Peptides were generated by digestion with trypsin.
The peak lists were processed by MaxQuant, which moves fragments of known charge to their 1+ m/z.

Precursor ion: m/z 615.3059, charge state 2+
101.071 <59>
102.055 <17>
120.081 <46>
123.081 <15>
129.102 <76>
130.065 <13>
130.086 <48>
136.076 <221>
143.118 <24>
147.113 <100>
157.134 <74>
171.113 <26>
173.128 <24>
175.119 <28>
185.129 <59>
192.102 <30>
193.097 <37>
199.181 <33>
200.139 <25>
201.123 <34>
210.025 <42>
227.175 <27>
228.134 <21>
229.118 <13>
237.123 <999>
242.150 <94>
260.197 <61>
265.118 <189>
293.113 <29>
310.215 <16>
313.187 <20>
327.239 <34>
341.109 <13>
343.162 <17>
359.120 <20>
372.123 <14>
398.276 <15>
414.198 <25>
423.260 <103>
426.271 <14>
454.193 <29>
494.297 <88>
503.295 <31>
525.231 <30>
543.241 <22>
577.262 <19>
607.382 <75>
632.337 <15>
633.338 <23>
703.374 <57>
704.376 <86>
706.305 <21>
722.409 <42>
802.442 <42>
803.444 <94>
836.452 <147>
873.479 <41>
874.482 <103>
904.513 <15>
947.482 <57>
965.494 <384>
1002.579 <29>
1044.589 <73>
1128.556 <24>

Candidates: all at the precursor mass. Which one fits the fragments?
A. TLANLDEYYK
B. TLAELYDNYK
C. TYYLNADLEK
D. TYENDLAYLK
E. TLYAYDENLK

D fits best. Counting the matched b and y ions gives 2 for A, 2 for B, 5 for C, 10 for D and 3 for E.

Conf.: 99%
Assigned peaks: 237.123 = a2 | 965.494 = y8 | 136.076 = Y immonium | 265.118 = b2 | 836.452 = y7 | 423.260 = y3 | 147.113 = y1 | 494.297 = y4 | 129.102 = y1-H2O | 607.382 = y5 | 157.134 = internal LA-CO | 260.197 = y2 | 185.129 = internal LA | 947.482 = y8-H2O | 130.086 = y1-NH3 | 722.409 = y6 | 201.123 = internal DL-CO | 293.113 = internal YE | 414.198 = internal NDLA | 1128.556 = y9 | 359.120 = internal END | 343.162 = internal NDL | 102.055 = E immonium | 229.118 = internal DL | 341.109 = internal END-H2O